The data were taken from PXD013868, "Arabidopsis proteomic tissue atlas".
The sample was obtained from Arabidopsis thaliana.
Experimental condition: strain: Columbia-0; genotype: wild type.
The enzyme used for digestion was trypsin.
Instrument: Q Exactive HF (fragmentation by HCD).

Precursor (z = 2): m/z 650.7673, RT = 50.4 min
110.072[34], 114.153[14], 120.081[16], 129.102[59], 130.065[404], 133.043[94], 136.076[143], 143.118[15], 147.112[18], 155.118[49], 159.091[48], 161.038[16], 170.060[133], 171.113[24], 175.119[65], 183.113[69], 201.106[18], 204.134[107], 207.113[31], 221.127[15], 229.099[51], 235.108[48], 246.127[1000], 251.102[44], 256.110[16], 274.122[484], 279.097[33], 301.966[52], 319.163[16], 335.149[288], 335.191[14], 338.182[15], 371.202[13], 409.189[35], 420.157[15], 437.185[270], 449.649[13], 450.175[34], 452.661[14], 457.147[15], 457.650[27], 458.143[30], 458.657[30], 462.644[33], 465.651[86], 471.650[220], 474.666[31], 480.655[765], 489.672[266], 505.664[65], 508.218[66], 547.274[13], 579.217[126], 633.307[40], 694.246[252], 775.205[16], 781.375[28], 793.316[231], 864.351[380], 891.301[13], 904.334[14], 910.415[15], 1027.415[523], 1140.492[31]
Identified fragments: 175.119 [y1 +R] | 335.149 [y2 +C[+57.0215]] | 450.175 [y3 +D] | 579.217 [y4 +E] | 694.246 [y5 +D] | 793.316 [y6 +V] | 864.351 [y7 +A] | 1027.415 [y8 +Y] | 1140.492 [y9 +L] | 274.122 [b2 +C[+57.0215]L] | 437.185 [b3 +Y] | 508.218 [b4 +A] | 256.110 [b2-H2O] | 133.043 [a1] | 246.127 [a2] | 409.189 [a3] | 143.118 [int(AV-CO)] | 171.113 [int(AV)] | 207.113 [int(YA-CO)] | 235.108 [int(YA)] | 136.076 [imm. Y]
ID: C[+57.0215]LYAVDEDC[+57.0215]R [very strong]
Modifications: carbamidomethylation on C1 and carbamidomethylation on C9
Precursor error: -1.8 ppm
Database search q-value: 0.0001
Observed mass: 1299.520 Da